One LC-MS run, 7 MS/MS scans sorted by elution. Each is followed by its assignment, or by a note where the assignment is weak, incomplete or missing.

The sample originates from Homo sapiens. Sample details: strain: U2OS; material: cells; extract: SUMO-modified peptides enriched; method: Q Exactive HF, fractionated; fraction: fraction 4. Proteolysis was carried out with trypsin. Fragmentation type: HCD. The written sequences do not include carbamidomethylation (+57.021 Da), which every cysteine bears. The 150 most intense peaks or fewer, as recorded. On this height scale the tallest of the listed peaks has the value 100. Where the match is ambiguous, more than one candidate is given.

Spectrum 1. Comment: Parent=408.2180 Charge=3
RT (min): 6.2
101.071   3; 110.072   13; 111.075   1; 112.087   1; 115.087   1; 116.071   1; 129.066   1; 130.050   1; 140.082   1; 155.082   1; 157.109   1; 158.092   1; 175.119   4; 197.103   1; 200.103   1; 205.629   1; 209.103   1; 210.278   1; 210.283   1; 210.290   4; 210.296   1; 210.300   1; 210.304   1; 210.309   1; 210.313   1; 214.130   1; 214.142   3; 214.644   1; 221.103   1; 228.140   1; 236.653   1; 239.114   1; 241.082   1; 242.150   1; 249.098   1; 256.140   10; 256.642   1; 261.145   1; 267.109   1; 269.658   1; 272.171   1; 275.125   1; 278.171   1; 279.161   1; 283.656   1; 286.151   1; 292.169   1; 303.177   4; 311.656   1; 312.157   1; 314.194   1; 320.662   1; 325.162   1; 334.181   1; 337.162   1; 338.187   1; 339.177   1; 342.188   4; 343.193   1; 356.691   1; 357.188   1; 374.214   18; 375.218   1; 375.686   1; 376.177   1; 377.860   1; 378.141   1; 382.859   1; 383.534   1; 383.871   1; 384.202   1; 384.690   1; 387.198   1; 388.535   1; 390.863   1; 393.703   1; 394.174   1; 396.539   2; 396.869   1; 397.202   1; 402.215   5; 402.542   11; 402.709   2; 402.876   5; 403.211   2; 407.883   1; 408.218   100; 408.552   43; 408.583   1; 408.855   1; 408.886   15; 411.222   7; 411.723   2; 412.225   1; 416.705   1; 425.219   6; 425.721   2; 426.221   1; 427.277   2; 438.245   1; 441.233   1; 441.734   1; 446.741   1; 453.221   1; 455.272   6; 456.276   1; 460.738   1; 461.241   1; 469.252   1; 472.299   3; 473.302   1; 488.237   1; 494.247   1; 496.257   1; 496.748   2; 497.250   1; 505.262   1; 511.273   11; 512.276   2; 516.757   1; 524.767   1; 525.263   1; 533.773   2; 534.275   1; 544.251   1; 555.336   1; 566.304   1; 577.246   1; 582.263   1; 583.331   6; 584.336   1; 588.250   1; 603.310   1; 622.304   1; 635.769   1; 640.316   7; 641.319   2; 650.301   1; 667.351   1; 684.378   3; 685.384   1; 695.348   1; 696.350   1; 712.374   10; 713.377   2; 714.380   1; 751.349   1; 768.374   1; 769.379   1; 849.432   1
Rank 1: GRQLQEHAQR
Confidence: 0.99
Could also be: none in contention
Precursor mass error: -0.4 ppm
Fragment matches: 101.071 = Imm-Q, 110.072 = Imm-H, 111.075 = Imm-H isotope, 112.087 = Imm-R-NH3, 157.109 = y1-H2O, 158.092 = y1-NH3, 175.119 = y1, 197.103 = b2-NH3, 200.103 = int(AQ), 209.103 = int(HA), 214.130 = b2, 228.140 = b4^2, 239.114 = int(EH-CO), 242.150 = int(QL), 249.098 = int(EH-H2O), 256.140 = y4^2, 256.642 = y4^2 isotope, 267.109 = int(EH), 283.656 = b5-NH3^2, 286.151 = y2-NH3, 292.169 = b5^2, 303.177 = y2, 311.656 = y5-H2O^2, 312.157 = y5-H2O^2 isotope, 314.194 = a3, 320.662 = y5^2, 325.162 = b3-NH3, 337.162 = int(HAQ), 342.188 = b3, 343.193 = b3 isotope, 356.691 = b6^2, 357.188 = y3-NH3, 374.214 = y3, 375.218 = y3 isotope, 375.686 = y6-H2O^2, 376.177 = y6-NH3^2, 384.690 = y6^2, 402.215 = precursor-H2O^3, 402.542 = precursor-NH3^3, 402.876 = precursor-NH3^3 isotope, 403.211 = precursor-NH3^3 2nd isotope, 408.218 = precursor^3, 408.552 = precursor^3 isotope, 408.886 = precursor^3 2nd isotope, 416.705 = b7-NH3^2, 425.219 = b7^2, 425.721 = b7^2 isotope, 426.221 = b7^2 2nd isotope, 427.277 = a4, 438.245 = b4-NH3, 441.233 = y7^2, 441.734 = y7^2 isotope, 455.272 = b4, 456.276 = b4 isotope, 460.738 = b8^2, 461.241 = b8^2 isotope, 494.247 = y4-NH3, 496.257 = y8-H2O^2, 496.748 = y8-NH3^2, 497.250 = y8-NH3^2 isotope, 505.262 = y8^2, 511.273 = y4, 512.276 = y4 isotope, 524.767 = b9^2, 555.336 = a5, 566.304 = b5-NH3, 583.331 = b5, 584.336 = b5 isotope, 622.304 = y5-H2O, 640.316 = y5, 641.319 = y5 isotope, 684.378 = a6, 685.384 = a6 isotope, 695.348 = b6-NH3, 696.350 = b6-NH3 isotope, 712.374 = b6, 713.377 = b6 isotope, 714.380 = b6 2nd isotope, 751.349 = y6-NH3, 768.374 = y6, 769.379 = y6 isotope, 849.432 = b7

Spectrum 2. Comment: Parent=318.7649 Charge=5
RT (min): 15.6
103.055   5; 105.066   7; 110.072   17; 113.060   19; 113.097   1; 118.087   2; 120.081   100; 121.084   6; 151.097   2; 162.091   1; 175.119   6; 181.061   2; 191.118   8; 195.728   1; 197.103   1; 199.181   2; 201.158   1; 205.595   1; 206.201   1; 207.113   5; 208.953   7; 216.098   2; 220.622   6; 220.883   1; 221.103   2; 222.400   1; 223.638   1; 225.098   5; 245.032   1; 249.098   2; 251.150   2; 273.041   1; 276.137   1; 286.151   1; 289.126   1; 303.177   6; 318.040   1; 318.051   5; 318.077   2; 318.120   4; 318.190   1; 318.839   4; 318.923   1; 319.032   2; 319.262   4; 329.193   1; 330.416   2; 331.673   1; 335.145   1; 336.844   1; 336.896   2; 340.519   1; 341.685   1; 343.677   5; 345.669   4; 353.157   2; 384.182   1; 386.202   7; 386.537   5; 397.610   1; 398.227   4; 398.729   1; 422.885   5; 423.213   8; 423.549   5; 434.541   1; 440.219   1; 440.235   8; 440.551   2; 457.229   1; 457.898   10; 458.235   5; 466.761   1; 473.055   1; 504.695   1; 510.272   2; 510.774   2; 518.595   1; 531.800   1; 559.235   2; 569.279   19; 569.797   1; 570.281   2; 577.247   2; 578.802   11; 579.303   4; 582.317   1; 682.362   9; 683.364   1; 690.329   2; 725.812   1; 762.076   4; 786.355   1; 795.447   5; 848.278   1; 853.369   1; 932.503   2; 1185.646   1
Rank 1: AFSQHSHLIEHQR
Confidence: 0.99
Could also be: none in contention
Precursor mass error: +1.4 ppm
Fragment matches: 110.072 = Imm-H, 120.081 = Imm-F, 121.084 = Imm-F isotope, 175.119 = y1, 191.118 = a2, 197.103 = int(HS-CO), 216.098 = int(SQ), 220.622 = y3^2, 225.098 = int(HS), 251.150 = int(HL), 276.137 = y4-H2O^2, 286.151 = y2-NH3, 303.177 = y2, 335.145 = int(SQH-H2O), 340.519 = y8^3, 341.685 = y5^2, 353.157 = int(SQH), 386.202 = y9^3, 386.537 = y9^3 isotope, 398.227 = y6^2, 398.729 = y6^2 isotope, 423.213 = y3-NH3, 440.235 = y3, 457.898 = y11^3, 458.235 = y11^3 isotope, 466.761 = y7^2, 510.272 = y8^2, 510.774 = y8^2 isotope, 569.279 = y4, 569.797 = y9-H2O^2, 570.281 = y4 isotope, 578.802 = y9^2, 579.303 = y9^2 isotope, 682.362 = y5, 683.364 = y5 isotope, 795.447 = y6, 932.503 = y7

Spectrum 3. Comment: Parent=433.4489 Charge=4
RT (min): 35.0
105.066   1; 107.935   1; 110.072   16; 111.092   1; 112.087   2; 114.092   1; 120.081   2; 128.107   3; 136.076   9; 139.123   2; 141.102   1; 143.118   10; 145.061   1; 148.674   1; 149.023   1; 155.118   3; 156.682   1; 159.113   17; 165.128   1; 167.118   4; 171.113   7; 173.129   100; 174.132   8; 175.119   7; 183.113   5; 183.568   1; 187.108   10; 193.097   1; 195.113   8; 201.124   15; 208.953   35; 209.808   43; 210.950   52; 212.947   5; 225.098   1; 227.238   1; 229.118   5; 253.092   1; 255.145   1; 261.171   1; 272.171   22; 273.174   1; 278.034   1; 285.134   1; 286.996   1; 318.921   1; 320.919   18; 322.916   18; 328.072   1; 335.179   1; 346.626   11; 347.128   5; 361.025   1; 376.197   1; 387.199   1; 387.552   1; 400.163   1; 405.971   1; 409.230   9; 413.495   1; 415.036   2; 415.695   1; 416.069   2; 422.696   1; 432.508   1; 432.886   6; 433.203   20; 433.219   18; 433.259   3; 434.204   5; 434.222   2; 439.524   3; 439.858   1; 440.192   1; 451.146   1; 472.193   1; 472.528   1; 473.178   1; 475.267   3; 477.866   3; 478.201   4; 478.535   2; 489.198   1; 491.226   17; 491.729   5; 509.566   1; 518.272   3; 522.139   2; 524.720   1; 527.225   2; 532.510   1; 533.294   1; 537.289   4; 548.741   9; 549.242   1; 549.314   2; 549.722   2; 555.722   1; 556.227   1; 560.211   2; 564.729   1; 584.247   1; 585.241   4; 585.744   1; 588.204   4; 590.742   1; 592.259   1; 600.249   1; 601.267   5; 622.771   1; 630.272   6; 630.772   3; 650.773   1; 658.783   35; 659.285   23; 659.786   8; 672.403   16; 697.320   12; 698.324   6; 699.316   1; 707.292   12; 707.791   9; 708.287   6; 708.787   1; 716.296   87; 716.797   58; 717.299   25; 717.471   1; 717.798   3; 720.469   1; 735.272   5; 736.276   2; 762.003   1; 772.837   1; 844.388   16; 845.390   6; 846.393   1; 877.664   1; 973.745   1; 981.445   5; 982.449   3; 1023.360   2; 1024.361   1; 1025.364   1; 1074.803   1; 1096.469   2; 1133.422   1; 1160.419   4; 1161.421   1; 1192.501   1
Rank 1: VSIN(deam)GYDHFCQHPR
Confidence: 0.99
Could also be: none in contention
Precursor mass error: +2.0 ppm
Fragment matches: 110.072 = Imm-H, 112.087 = Imm-R-NH3, 120.081 = Imm-F, 136.076 = Imm-Y, 159.113 = a2, 173.129 = int(SI-CO), 174.132 = int(SI-CO) isotope, 175.119 = y1, 183.113 = int(SI-H2O), 187.108 = b2, 201.124 = int(SI), 225.098 = int(DH-CO), 229.118 = int(IN(deam)), 253.092 = int(DH), 255.145 = y2-NH3, 272.171 = y2, 273.174 = y2 isotope, 285.134 = int(HF), 400.163 = int(DHF), 409.230 = y3, 422.696 = y6^2, 439.524 = y10^3, 439.858 = y10^3 isotope, 440.192 = y10^3 2nd isotope, 451.146 = int(N(deam)GYD), 473.178 = int(GYDH), 477.866 = y11^3, 478.201 = y11^3 isotope, 478.535 = y11^3 2nd isotope, 491.226 = y7^2, 491.729 = y7^2 isotope, 537.289 = y4, 548.741 = y8^2, 549.242 = y8^2 isotope, 630.272 = y9^2, 630.772 = y9^2 isotope, 658.783 = y10^2, 659.285 = y10^2 isotope, 659.786 = y10^2 2nd isotope, 697.320 = y5, 698.324 = y5 isotope, 707.292 = y11-H2O^2, 707.791 = y11-H2O^2 isotope, 708.287 = y11-H2O^2 2nd isotope, 708.787 = y11-H2O^2 3rd isotope, 716.296 = y11^2, 716.797 = y11^2 isotope, 717.299 = y11^2 2nd isotope, 717.798 = y11^2 3rd isotope, 772.837 = y12^2, 844.388 = y6, 845.390 = y6 isotope, 846.393 = y6 2nd isotope, 981.445 = y7, 982.449 = y7 isotope, 1096.469 = y8

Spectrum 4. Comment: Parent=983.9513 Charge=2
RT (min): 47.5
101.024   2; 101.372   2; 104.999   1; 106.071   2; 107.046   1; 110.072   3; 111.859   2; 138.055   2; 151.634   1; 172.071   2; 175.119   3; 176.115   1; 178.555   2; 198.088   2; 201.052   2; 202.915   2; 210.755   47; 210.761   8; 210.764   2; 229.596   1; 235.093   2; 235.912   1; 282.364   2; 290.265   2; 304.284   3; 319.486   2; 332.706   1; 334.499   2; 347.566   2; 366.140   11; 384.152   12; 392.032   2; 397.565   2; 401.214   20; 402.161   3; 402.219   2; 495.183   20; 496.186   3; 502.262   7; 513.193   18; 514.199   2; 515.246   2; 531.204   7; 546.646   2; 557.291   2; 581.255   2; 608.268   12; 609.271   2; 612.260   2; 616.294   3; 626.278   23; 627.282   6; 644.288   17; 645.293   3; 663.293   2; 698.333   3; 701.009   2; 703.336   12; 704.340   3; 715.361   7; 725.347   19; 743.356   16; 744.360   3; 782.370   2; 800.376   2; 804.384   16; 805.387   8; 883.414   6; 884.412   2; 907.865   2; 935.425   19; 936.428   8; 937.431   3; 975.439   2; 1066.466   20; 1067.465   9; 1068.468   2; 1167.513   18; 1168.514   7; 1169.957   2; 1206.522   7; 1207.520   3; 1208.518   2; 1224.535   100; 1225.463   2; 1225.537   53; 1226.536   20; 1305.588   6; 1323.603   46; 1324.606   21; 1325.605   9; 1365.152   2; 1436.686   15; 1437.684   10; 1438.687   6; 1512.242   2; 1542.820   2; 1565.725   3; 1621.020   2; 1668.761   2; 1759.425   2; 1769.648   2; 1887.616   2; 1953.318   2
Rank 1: EGGGTELVGTMMTSNTPER
Confidence: 0.99
Could also be: none in contention
Precursor mass error: +5.5 ppm
Fragment matches: 172.071 = int(GGG), 175.119 = y1, 384.152 = b5-H2O, 401.214 = y3, 402.161 = b5, 402.219 = y3 isotope, 502.262 = y4, 513.193 = b6-H2O, 514.199 = b6-H2O isotope, 531.204 = b6, 616.294 = a7, 626.278 = b7-H2O, 627.282 = b7-H2O isotope, 644.288 = b7, 645.293 = b7 isotope, 703.336 = y6, 704.340 = y6 isotope, 715.361 = a8, 725.347 = b8-H2O, 743.356 = b8, 744.360 = b8 isotope, 782.370 = b9-H2O, 800.376 = b9, 804.384 = y7, 805.387 = y7 isotope, 883.414 = b10-H2O, 884.412 = b10-H2O isotope, 935.425 = y8, 936.428 = y8 isotope, 937.431 = y8 2nd isotope, 975.439 = precursor-NH3^2, 1066.466 = y9, 1067.465 = y9 isotope, 1068.468 = y9 2nd isotope, 1167.513 = y10, 1168.514 = y10 isotope, 1206.522 = y11-H2O, 1207.520 = y11-H2O isotope, 1208.518 = y11-H2O 2nd isotope, 1224.535 = y11, 1225.537 = y11 isotope, 1226.536 = y11 2nd isotope, 1305.588 = y12-H2O, 1323.603 = y12, 1324.606 = y12 isotope, 1325.605 = y12 2nd isotope, 1436.686 = y13, 1437.684 = y13 isotope, 1438.687 = y13 2nd isotope, 1565.725 = y14

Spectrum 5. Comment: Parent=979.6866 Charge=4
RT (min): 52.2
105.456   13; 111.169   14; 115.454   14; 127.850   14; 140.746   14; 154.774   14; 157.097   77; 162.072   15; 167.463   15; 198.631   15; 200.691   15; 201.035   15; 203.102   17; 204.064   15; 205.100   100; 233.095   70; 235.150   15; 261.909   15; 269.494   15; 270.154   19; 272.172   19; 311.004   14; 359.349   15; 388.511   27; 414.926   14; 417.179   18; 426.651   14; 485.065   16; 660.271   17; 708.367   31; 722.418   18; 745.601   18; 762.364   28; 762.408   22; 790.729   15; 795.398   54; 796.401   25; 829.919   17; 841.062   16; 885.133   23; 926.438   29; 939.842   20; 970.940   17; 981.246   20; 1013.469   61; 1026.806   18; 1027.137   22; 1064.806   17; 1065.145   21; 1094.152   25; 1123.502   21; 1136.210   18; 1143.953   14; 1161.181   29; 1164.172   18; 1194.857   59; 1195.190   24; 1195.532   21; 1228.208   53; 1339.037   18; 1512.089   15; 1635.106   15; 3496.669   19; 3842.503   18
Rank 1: TMTTNSSDPFLNSGTYHSRDESTDSGLSMSSYSVPR selected as M+1
Confidence: 0.55
Could also be: none in contention
Fragment matches: 205.100 = a2, 233.095 = b2, 272.172 = y2, 417.179 = b4-H2O, 708.367 = y6, 795.398 = y7, 796.401 = y7 isotope, 926.438 = y8, 1013.469 = y9, 1064.806 = y29^3, 1065.145 = y29^3 isotope, 1228.208 = y34^3

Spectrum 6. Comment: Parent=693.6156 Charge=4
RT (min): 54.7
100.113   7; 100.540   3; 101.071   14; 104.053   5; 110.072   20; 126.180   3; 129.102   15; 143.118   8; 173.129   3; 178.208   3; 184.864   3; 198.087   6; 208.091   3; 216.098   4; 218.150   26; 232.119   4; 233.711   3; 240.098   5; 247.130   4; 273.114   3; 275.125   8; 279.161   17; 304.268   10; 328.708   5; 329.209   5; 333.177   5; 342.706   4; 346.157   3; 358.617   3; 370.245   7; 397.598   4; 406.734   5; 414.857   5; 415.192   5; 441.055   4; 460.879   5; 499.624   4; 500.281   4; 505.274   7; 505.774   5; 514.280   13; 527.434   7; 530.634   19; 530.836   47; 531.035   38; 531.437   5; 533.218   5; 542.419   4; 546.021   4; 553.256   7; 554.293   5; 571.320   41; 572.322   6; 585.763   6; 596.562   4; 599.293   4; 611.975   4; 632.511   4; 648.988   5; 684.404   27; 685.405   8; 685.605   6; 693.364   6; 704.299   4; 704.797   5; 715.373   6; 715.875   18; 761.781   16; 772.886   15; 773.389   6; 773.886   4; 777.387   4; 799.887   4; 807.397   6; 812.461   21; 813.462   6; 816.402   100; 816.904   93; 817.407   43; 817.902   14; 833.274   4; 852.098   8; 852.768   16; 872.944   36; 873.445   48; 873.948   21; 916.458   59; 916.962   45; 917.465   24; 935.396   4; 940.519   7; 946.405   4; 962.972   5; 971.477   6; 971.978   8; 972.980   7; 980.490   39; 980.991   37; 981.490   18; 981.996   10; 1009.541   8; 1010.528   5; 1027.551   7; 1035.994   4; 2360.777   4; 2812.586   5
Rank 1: KQISNLQQSISDAEQRGENALKDAK
Confidence: 0.90
Could also be: none in contention
Precursor mass error: +4.4 ppm
Fragment matches: 101.071 = Imm-Q, 129.102 = y1-H2O, 198.087 = int(QS-H2O), 216.098 = int(QS), 218.150 = y2, 333.177 = y3, 342.706 = b6^2, 370.245 = b3, 406.734 = b7^2, 505.274 = b9-H2O^2, 505.774 = b9-H2O^2 isotope, 514.280 = b9^2, 554.293 = b5-NH3, 571.320 = b5, 572.322 = b5 isotope, 684.404 = b6, 685.405 = b6 isotope, 715.373 = y13^2, 772.886 = y14^2, 773.389 = y14^2 isotope, 773.886 = y14^2 2nd isotope, 807.397 = y15-H2O^2, 812.461 = b7, 813.462 = b7 isotope, 816.402 = y15^2, 816.904 = y15^2 isotope, 817.407 = y15^2 2nd isotope, 817.902 = y15^2 3rd isotope, 852.098 = b23^3, 872.944 = y16^2, 873.445 = y16^2 isotope, 873.948 = y16^2 2nd isotope, 916.458 = y17^2, 916.962 = y17^2 isotope, 917.465 = y17^2 2nd isotope, 940.519 = b8, 971.477 = y18-H2O^2, 971.978 = y18-NH3^2, 980.490 = y18^2, 980.991 = y18^2 isotope, 981.490 = y18^2 2nd isotope, 981.996 = y18^2 3rd isotope, 1009.541 = b9-H2O, 1010.528 = b9-NH3, 1027.551 = b9

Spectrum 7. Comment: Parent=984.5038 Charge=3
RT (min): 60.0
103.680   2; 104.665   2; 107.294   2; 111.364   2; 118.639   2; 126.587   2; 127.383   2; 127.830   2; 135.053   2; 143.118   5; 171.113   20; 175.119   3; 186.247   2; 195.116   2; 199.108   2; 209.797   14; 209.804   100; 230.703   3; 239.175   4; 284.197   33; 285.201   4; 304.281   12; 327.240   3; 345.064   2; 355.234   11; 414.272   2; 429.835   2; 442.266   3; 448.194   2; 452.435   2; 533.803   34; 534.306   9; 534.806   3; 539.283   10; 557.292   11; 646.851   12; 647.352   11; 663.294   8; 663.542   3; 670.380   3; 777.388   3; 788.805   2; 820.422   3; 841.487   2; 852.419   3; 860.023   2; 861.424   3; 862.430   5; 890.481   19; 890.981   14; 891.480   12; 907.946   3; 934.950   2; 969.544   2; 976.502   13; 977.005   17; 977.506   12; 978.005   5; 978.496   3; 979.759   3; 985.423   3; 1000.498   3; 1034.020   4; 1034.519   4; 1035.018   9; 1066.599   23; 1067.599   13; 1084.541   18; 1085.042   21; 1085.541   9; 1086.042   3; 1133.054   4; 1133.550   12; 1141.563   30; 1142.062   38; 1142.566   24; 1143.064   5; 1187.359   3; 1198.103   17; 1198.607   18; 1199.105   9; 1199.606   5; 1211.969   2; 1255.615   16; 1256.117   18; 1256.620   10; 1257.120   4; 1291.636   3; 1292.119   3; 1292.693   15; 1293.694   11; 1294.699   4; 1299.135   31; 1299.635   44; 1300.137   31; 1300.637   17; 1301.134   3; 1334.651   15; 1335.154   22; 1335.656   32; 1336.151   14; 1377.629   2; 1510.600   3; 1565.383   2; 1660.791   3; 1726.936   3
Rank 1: GLLASDLNTDGDMRVTPEPGAGPTQGLLR
Confidence: 0.99
Could also be: none in contention
Precursor mass error: +2.6 ppm
Fragment matches: 143.118 = a2, 171.113 = b2, 175.119 = y1, 199.108 = int(TP), 284.197 = b3, 285.201 = b3 isotope, 327.240 = a4, 355.234 = b4, 414.272 = a5, 442.266 = b5, 533.803 = y11^2, 534.306 = y11^2 isotope, 534.806 = y11^2 2nd isotope, 539.283 = b6-H2O, 557.292 = b6, 646.851 = y13^2, 647.352 = y13^2 isotope, 670.380 = b7, 841.487 = y8, 890.481 = y17^2, 890.981 = y17^2 isotope, 891.480 = y17^2 2nd isotope, 969.544 = y10, 976.502 = y19^2, 977.005 = y19^2 isotope, 977.506 = y19^2 2nd isotope, 978.005 = y19^2 3rd isotope, 1000.498 = b10, 1034.020 = y20^2, 1034.519 = y20^2 isotope, 1035.018 = y20^2 2nd isotope, 1066.599 = y11, 1067.599 = y11 isotope, 1084.541 = y21^2, 1085.042 = y21^2 isotope, 1085.541 = y21^2 2nd isotope, 1086.042 = y21^2 3rd isotope, 1133.054 = b23^2, 1141.563 = y22^2, 1142.062 = y22^2 isotope, 1142.566 = y22^2 2nd isotope, 1143.064 = y22^2 3rd isotope, 1198.103 = y23^2, 1198.607 = y23^2 isotope, 1199.105 = y23^2 2nd isotope, 1199.606 = y23^2 3rd isotope, 1255.615 = y24^2, 1256.117 = y24^2 isotope, 1256.620 = y24^2 2nd isotope, 1257.120 = y24^2 3rd isotope, 1292.693 = y13, 1293.694 = y13 isotope, 1294.699 = y13 2nd isotope, 1299.135 = y25^2, 1299.635 = y25^2 isotope, 1300.137 = y25^2 2nd isotope, 1300.637 = y25^2 3rd isotope, 1334.651 = y26^2, 1335.154 = y26^2 isotope, 1335.656 = y26^2 2nd isotope, 1336.151 = y26^2 3rd isotope